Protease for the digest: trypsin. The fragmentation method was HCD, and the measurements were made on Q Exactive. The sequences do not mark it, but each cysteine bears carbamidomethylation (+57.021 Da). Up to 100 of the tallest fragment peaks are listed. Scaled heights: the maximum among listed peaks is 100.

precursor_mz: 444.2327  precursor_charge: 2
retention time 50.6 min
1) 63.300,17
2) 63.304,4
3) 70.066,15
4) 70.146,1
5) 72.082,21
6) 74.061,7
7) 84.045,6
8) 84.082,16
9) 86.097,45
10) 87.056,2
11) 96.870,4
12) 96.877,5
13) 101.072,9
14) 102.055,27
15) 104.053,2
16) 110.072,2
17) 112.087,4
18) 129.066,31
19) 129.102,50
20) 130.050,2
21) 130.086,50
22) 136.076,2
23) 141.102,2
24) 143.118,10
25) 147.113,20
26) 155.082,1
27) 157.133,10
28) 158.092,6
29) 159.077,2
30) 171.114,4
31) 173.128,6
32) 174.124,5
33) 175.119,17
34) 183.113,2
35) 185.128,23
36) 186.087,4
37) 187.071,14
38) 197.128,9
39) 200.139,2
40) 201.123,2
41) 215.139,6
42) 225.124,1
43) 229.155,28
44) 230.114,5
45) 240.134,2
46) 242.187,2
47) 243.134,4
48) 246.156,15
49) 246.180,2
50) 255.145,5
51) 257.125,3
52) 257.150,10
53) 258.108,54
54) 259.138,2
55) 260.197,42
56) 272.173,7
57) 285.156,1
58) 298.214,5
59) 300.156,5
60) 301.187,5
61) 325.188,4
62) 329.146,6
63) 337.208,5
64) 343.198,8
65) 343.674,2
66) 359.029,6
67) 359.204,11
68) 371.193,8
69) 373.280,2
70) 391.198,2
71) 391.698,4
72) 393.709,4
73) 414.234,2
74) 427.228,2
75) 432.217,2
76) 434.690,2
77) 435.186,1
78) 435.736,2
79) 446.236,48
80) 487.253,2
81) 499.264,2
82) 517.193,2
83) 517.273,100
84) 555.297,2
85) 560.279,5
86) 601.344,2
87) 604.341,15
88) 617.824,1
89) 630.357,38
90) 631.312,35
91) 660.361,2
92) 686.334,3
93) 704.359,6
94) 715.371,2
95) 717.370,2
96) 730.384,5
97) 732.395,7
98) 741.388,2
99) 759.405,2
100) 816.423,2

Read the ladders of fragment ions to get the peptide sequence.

For precursor m/z 444.2327 and charge 2+: neutral mass 886.451 Da.

From the C-terminus, the y series, with water plus one proton (19.018) as its origin:
y1 175.119: +156.101 = R
y2 272.173: +97.054 = P
y3 359.204: +87.031 = S
y4 446.236: +87.032 = S
y5 517.273: +71.037 = A
y6 630.357: +113.084 = L/I
y7 759.405: +129.048 = a gap consistent with E
y8 816.423: +57.018 = G
Taking the last y ion from MH+ leaves 71.04 = A

The b series goes from the N-terminus, and its starting value is a proton (1.007):
b(n) 129.066: +128.059 = a gap that fits Q, or A + G (order open)
b(n) 258.108: +129.042 = a gap consistent with E
b(n) 371.193: +113.085 = L/I

That gives AG[129.042 Da]LASSPR; these steps do not settle the rest. Read L as L or I.

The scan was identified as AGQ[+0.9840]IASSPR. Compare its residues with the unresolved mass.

Gap 129.042 -> Q[+0.9840] (129.043)
The whole peptide comes to 886.451 Da, against 886.451 measured.

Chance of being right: 99%
What each peak is:
mz,ion
70.066,imm P
86.097,imm L/I
101.072,a2
112.087,imm R-NH3
129.066,b2
158.092,y1-NH3
175.119,y1
230.114,a3
255.145,y2-NH3
258.108,b3
259.138,y5²⁺
272.173,y2
300.156,int GQ[+0.9840]I
343.198,a4
359.204,y3
371.193,b4
446.236,y4
499.264,y5-H2O
517.273,y5
630.357,y6
741.388,y7-H2O
759.405,y7
816.423,y8